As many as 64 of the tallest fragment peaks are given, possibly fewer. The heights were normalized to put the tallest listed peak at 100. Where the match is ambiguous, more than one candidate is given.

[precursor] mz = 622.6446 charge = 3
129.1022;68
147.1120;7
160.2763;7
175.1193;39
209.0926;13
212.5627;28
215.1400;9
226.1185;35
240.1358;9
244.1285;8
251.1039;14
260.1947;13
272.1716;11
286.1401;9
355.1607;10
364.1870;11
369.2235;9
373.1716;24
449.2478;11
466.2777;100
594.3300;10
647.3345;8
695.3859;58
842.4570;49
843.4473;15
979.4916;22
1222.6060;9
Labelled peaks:
- 175.1193: y1 +R
- 272.1716: y2 +P
- 369.2235: y3 +P
- 466.2777: y4 +P
- 594.3300: y5 +Q
- 695.3859: y6 +T
- 842.4570: y7 +F
- 1222.6060: y10 +DQH
- 244.1285: b2 +DK
- 373.1716: b3 +E
- 449.2478: y4-NH3
- 226.1185: b2-H2O
- 355.1607: b3-H2O
Leading candidate: DKEISADQHFTQPPPR
Estimated probability: 99%
Calculated monoisotopic mass: 1864.9068 Da
Matched intensity: 61%
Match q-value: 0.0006
Precursor neutral mass: 1864.912 Da

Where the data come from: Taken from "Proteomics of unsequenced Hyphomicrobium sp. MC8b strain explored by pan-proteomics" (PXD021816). The origin of the sample is Hyphomicrobium sp. MC8b. Sample conditions: strain: MC8b; material: cells; medium: mineral minimal medium; time: exponential phase; genome: PRJEB40967. The proteins were cleaved with trypsin. Mass spectrometer used: Q Exactive HF.